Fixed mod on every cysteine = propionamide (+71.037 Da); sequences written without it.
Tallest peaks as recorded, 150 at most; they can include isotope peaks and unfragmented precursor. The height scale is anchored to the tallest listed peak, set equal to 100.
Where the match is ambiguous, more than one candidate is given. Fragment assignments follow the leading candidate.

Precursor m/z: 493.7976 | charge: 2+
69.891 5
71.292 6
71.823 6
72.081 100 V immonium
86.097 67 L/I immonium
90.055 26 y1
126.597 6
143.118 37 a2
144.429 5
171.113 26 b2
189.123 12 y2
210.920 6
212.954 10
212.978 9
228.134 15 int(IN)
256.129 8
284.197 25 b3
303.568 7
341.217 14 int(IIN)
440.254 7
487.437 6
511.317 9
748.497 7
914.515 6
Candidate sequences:
  GIIINISSVA	99%
Mods: none; Bond coverage: 4 of 9; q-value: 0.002; Neutral mass: 985.581 Da; Termini: one end was not made by the enzyme

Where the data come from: Organism: Bos taurus. Sample conditions: strain: German Holstein; material: kidney cortex and medulla; medium: total mixed ration, 15% crude protein. Digested with trypsin. Measured on Q Exactive HF.